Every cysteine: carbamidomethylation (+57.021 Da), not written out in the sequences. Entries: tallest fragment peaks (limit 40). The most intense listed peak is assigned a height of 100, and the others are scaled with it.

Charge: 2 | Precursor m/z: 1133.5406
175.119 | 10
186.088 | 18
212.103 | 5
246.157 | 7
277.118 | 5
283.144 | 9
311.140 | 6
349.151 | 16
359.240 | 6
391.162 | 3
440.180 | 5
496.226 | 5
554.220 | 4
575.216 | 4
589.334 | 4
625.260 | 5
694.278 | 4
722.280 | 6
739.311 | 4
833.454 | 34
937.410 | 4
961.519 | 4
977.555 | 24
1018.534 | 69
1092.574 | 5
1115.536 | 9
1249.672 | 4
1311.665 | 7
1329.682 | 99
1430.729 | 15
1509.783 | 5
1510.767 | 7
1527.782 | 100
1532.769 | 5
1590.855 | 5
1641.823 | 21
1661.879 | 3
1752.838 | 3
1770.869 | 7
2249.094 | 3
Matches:
1. GQYFENPTPVN[Deamidated]GQPFTEIAR	0.95
Chemical formula: C102H148N26O33
Mass error: -1.6 ppm
Backbone bonds with an ion: 14 of 19
Protein match: EPTC-inducible aldehyde dehydrogenase (thcA, A0ABY3YSX5)
Protein's organism: Streptomyces rimosus
Observed mass: 2265.067 Da
Interpreted peaks: 175.119 (y1); 186.088 (b2); 212.103 (int(NP)); 246.157 (y2); 277.118 (int(FE)); 283.144 (int(YF-CO)); 311.140 (int(YF)); 349.151 (b3); 359.240 (y3); 391.162 (int(FEN)); 440.180 (int(YFE)); 496.226 (b4); 589.334 (y5); 625.260 (b5); 722.280 (b6-NH3); 739.311 (b6); 833.454 (y7); 937.410 (b8); 961.519 (y8); 1018.534 (y9); 1311.665 (y12-H2O); 1329.682 (y12); 1430.729 (y13); 1509.783 (y14-H2O); 1510.767 (y14-NH3); 1527.782 (y14); 1641.823 (y15); 1770.869 (y16)

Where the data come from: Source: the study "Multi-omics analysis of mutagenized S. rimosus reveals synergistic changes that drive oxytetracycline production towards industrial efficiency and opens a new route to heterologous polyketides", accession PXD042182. The sample is from Streptomyces rimosus subsp. rimosus. Proteins were digested with trypsin. Instrument: Q Exactive HF. Fragments with a clear isotope pattern were recalculated as singly charged ions.